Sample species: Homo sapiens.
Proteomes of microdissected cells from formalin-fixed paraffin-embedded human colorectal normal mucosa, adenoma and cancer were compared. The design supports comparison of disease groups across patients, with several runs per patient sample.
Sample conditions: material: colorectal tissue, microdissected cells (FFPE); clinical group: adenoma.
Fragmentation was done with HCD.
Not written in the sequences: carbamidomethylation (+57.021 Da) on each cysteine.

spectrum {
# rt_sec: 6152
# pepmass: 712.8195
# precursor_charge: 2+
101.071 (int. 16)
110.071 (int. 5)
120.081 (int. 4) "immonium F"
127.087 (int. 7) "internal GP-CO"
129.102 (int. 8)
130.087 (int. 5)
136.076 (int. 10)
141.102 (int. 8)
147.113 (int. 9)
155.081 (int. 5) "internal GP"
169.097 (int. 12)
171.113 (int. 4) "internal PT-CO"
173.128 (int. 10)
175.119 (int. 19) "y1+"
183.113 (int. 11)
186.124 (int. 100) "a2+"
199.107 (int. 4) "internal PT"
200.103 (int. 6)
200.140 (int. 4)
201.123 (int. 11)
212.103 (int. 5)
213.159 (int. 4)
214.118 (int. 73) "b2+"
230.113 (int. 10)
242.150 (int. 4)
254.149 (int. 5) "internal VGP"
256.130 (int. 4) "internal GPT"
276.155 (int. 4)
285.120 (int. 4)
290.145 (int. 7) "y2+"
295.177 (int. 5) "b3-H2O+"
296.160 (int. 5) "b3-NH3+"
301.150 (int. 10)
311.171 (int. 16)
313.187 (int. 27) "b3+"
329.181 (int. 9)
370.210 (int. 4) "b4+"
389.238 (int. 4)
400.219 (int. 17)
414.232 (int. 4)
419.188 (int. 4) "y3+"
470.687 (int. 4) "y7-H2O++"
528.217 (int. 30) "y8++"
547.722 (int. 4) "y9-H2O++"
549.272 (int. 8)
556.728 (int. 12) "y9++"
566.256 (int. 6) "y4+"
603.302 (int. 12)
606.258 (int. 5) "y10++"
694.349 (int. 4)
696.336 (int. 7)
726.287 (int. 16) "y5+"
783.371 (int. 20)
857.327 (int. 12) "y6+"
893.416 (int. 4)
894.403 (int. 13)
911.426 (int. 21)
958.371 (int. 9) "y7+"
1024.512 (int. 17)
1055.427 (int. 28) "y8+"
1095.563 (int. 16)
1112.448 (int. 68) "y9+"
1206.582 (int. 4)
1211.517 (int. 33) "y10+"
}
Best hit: NVVGPTMCFEDR, very strong
Mods: only the fixed ones | Chemical formula: C59H93N17O20S2 | Calculated mass: 1423.6224 Da | Precursor mass error: +1.4 ppm | Matched intensity: 60% | Protein match: Protein FAM3D (FAM3D, Q96BQ1) | Residues: 76-87 | Organism: Homo sapiens | Observed mass: 1423.624 Da